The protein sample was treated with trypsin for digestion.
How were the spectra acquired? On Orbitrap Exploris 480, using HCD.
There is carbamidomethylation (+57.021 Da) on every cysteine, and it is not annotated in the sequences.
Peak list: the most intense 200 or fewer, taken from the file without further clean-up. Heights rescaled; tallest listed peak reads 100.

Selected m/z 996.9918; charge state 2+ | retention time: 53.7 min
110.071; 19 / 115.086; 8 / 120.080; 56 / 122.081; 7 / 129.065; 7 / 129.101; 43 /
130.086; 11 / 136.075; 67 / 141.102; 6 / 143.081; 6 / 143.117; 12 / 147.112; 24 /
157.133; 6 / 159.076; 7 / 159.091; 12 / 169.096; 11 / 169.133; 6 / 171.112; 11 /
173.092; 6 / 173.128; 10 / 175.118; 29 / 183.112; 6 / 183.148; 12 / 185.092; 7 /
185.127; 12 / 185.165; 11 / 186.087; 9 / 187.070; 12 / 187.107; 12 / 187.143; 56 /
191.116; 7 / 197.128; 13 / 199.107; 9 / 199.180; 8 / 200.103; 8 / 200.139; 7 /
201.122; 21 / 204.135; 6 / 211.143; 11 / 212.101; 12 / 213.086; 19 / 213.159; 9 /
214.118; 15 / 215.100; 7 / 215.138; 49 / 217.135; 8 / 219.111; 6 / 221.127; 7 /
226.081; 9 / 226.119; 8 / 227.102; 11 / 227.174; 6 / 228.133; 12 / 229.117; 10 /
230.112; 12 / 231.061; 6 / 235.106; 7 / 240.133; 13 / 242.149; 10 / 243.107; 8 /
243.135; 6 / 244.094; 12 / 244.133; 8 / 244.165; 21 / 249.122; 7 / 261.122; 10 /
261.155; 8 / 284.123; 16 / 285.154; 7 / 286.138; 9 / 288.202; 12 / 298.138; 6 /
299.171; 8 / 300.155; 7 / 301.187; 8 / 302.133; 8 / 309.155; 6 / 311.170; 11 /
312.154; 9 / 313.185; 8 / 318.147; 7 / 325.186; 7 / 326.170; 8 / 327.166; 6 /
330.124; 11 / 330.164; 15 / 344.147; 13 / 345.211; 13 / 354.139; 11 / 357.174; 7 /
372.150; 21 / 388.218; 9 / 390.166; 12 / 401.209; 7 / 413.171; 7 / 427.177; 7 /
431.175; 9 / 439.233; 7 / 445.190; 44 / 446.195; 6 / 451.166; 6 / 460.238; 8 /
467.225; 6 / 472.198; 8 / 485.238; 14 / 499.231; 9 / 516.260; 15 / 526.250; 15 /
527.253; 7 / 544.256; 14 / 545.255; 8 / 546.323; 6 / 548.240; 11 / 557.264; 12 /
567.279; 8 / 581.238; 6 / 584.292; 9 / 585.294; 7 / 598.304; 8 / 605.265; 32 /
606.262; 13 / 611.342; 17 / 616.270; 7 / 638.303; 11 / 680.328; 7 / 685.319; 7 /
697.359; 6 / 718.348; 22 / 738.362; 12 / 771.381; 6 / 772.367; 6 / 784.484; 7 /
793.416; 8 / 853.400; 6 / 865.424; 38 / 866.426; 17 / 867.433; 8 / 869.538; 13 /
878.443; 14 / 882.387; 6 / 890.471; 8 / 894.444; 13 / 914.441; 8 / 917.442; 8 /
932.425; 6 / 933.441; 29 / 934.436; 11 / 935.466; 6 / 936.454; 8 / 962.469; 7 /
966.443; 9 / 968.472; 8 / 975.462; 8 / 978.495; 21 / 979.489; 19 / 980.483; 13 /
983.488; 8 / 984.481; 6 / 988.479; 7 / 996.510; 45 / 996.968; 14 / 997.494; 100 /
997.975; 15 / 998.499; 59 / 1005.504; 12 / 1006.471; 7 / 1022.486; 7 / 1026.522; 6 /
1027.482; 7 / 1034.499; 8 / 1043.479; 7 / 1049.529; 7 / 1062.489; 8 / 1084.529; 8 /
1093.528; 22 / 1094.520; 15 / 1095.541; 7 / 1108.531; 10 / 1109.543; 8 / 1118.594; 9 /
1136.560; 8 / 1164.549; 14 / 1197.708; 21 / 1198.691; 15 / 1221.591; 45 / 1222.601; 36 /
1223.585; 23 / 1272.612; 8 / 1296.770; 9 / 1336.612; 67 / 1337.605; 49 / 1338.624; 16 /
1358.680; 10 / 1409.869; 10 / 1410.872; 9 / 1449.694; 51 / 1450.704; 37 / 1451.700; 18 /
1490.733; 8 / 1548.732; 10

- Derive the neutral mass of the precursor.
  1991.969 Da [(m/z − 1.00728) × 2].

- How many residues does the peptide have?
  19 amino acid residues.

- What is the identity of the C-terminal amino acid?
  Lysine (K)

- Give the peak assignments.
  147.11: y1 +K | 244.17: y2 +P | 301.19: y3 +G | 388.22: y4 +S | 548.24: y5 +C | 605.27: y6 +G | 718.35: y7 +L | 865.42: y8 +F | 978.50: y9 +I | 1093.53: y10 +D | 1164.55: y11 +A | 1221.59: y12 +G | 1336.61: y13 +D | 1449.69: y14 +I | 215.14: b2 +TL | 330.16: b3 +D | 445.19: b4 +D | 544.26: b5 +V | 772.37: b7 +ID | 129.10: y1-H2O | 130.09: y1-NH3 | 197.13: b2-H2O | 312.15: b3-H2O | 427.18: b4-H2O | 526.25: b5-H2O | 187.14: a2 | 516.26: a5 | 988.48: precursor-NH3^2 | 244.09: internal-DGA | 286.14: internal-IDG | 300.16: internal-ADI | 357.17: internal-IDGA | 120.08: imm. F | 446.20: b4+i | 527.25: b5-H2O+i | 545.26: b5+i | 606.26: y6+i | 866.43: y8+i | 867.43: y8+2i | 1222.60: y12+i | 1337.61: y13+i | 1450.70: y14+i | 1451.70: y14+2i

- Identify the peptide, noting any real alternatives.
  TLDDVIDGADIFLGCSGPK, fairly high, 90%